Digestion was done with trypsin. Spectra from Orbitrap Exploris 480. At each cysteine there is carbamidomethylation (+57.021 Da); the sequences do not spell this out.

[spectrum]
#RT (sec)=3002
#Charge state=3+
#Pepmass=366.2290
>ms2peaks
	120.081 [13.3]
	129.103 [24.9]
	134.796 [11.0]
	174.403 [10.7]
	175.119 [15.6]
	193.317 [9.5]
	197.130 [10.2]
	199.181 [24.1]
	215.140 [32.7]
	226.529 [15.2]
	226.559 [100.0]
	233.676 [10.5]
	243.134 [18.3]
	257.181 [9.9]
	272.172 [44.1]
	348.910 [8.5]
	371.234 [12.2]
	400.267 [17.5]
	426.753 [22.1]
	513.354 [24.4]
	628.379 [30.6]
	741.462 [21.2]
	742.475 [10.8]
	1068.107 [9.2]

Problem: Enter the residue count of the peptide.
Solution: Peptide length = 9 residues.

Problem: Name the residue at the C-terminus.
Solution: Arginine (R)

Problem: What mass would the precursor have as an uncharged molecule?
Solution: 1095.665 Da, where the mass equals 3 times (m/z − 1.00728).

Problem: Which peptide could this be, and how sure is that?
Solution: LLELDLKPR - confident

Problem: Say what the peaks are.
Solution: 175.119 (y1), 272.172 (y2), 400.267 (y3), 513.354 (y4), 257.181 (y4++), 628.379 (y5), 741.462 (y6), 371.234 (y6++), 426.753 (y7-H2O++), 199.181 (a2), 215.140 (internal-LE-CO), 243.134 (internal-LE)

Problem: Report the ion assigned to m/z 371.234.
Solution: m/z 371.234 is y6++: the last 6 residues (LDLKPR), charge 2+.

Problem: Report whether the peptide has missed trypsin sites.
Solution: No missed cleavages.

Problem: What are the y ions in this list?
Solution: y1, y2, y3, y4, y5 and y6.